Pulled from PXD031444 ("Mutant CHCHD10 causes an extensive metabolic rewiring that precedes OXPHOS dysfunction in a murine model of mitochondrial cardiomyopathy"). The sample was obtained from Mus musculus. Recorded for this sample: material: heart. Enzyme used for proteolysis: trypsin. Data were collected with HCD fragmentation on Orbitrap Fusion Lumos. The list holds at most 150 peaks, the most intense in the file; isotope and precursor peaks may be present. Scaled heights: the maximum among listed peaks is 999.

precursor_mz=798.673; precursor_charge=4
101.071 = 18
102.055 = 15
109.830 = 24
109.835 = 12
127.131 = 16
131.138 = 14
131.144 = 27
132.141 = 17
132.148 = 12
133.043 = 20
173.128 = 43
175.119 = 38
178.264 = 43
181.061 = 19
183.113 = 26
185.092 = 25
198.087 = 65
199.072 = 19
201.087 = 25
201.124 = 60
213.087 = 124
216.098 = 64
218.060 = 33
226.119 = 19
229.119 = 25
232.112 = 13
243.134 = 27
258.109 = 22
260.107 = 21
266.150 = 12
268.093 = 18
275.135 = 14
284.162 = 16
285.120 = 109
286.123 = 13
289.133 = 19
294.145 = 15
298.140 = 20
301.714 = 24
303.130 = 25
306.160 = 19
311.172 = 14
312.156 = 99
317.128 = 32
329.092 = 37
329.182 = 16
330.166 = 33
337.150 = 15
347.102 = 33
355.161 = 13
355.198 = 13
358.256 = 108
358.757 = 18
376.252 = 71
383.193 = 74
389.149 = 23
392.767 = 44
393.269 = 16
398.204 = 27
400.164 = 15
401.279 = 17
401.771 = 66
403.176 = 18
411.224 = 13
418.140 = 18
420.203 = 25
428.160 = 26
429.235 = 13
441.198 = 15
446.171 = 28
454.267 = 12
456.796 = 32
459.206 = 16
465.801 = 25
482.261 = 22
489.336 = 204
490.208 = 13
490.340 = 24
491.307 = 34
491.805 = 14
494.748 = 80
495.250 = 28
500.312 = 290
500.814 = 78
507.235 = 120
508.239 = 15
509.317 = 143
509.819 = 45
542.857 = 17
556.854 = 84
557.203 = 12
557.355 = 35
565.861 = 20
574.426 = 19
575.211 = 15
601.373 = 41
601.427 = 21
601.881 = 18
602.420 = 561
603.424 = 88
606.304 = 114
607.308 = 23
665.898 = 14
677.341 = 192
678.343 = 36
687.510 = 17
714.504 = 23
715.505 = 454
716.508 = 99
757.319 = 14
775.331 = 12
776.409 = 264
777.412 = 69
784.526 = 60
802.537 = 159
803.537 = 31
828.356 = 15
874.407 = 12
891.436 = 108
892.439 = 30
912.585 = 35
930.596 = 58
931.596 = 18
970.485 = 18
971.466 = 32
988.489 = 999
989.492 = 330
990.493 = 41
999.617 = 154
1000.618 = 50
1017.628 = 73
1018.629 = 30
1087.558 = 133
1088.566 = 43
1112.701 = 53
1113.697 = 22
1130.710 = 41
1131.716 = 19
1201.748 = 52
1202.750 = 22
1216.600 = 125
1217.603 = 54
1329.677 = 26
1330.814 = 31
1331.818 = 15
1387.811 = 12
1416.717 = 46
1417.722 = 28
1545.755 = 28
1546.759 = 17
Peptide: [+304.2071]-ALLLSQSLAEGC[+57.0215]VESLEVPDVAVSNMR (confident, 99%)
PTMs: a TMTpro tag on the N-terminus and carbamidomethylation on C12 | Chemical formula: C130[13C]7H232N34[15N]2O46S2 | Calculated monoisotopic mass: 3190.6538 Da | Matched intensity: 80% | Bonds covered: 24 of 26 | From protein: Titin (Ttn, A2ASS6) | Protein's organism: Mus musculus | Precursor neutral mass: 3190.663 Da | Residues whose order the peaks leave open: E10-G11, C12-V13
Annotation:
y9	988.489
b3	602.420
b4	715.505
y9 isotope	989.492
y7	776.409
b2	489.336
y6	677.341
b5	802.537
b7-H2O	999.617
y10	1087.558
y11	1216.600
PD internal	213.087
y4	507.235
y5	606.304
SQS-H2O internal	285.120
y8	891.436
VPD internal	312.156
b4 isotope	716.508
b3 isotope	603.424
y9++	494.748
PDVA internal	383.193
b7	1017.628
b1	376.252
y7 isotope	777.412
SQ-H2O internal	198.087
SQ internal	216.098
b5-H2O	784.526
LS internal	201.124
b6	930.596
y11 isotope	1217.603
b8-H2O	1112.701
b9	1201.748
b7-H2O isotope	1000.618
y13	1416.717
LS-CO internal	173.128
y10 isotope	1088.566
y9 2nd isotope	990.493
b8	1130.710
y1	175.119
EGC[+57.0215]-H2O internal	329.092
y6 isotope	678.343
b6-H2O	912.585
EGC[+57.0215] internal	347.102
GC[+57.0215] internal	218.060
y6-H2O++	330.166
GC[+57.0215]V internal	317.128
y9-NH3	971.466
b5 isotope	803.537
y8 isotope	892.439
b7 isotope	1018.629
y9++ isotope	495.250
EGC[+57.0215]V internal	446.171
y14	1545.755
y13 isotope	1417.722
tag reporter	131.144
LE internal	243.134
LS-H2O internal	183.113
y12	1329.677
SQS internal	303.130
AE internal	201.087
VE internal	229.119
y3	420.203
PD-CO internal	185.092
b2 isotope	490.340
y5 isotope	607.308
C[+57.0215]VE internal	389.149
AEG internal	258.109
b8-H2O isotope	1113.697
b9 isotope	1202.750
PDVAV internal	482.261
C[+57.0215]V internal	260.107
immonium C(cam)	133.043
a3	574.426
y2	306.160
y2-NH3	289.133
b8 isotope	1131.716
AEGC[+57.0215] internal	418.140
y3-NH3	403.176
b6 isotope	931.596
y9-H2O	970.485
immonium Q	101.071
tag reporter	132.141
a4	687.510
y14 isotope	1546.759
tag reporter	127.131
LSQ internal	329.182
ESLE internal	459.206
immonium E	102.055
y4 isotope	508.239
EVPD internal	441.198
LSQ-H2O internal	311.172
tag reporter	131.138
VESL internal	429.235
VPDV internal	411.224
y4-NH3	490.208
C[+57.0215]V-CO internal	232.112
SQS-H2O internal isotope	286.123
b11	1387.811
y8-NH3	874.407
tag reporter	132.148